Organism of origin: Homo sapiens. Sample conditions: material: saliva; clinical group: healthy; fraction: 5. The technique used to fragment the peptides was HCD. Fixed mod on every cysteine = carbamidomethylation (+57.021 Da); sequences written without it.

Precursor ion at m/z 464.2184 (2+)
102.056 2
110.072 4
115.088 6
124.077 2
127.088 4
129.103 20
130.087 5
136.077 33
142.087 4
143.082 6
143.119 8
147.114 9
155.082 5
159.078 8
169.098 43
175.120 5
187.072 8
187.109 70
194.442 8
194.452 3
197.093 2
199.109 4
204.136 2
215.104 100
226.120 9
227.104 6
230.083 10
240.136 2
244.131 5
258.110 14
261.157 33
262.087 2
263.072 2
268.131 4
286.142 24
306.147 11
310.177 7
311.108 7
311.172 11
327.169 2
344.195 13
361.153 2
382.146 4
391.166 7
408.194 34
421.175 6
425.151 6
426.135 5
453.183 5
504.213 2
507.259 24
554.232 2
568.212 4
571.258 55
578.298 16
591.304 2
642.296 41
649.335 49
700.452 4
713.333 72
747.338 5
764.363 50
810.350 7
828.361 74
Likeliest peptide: VDAAYM(+15.99)NK - very high
Molecular formula: C39H62N10O14S
Monoisotopic mass: 926.4168 Da
Mass error: +5.9 ppm
Matched intensity: 83%
Bonds covered: 7 of 7
Peak assignments: b2 at 215.104 | y7 at 828.361 | y6 at 713.333 | a2 at 187.109 | y4 at 571.258 | y7-CH4SO at 764.363 | y6-CH4SO at 649.335 | y5 at 642.296 | y3 at 408.194 | immonium Y at 136.077 | y2 at 261.157 | b3 at 286.142 | y4-CH4SO at 507.259 | y1-H2O at 129.103 | y5-CH4SO at 578.298 | DAA internal at 258.110 | y3-CH4SO at 344.195 | AAY internal at 306.147 | y1 at 147.114 | DA-CO internal at 159.078 | DA internal at 187.072 | YM(+15.99) internal at 311.108 | y3-NH3 at 391.166 | y7-H2O at 810.350 | AA internal at 143.082 | AA-CO internal at 115.088 | DAAY internal at 421.175 | YM(+15.99)N internal at 425.151 | y2-NH3 at 244.131 | y1-NH3 at 130.087 | AAYM(+15.99) internal at 453.183 | AYM(+15.99) internal at 382.146 | b3-H2O at 268.131 | M(+15.99)N internal at 262.087 | y4-NH3 at 554.232 | b2-H2O at 197.093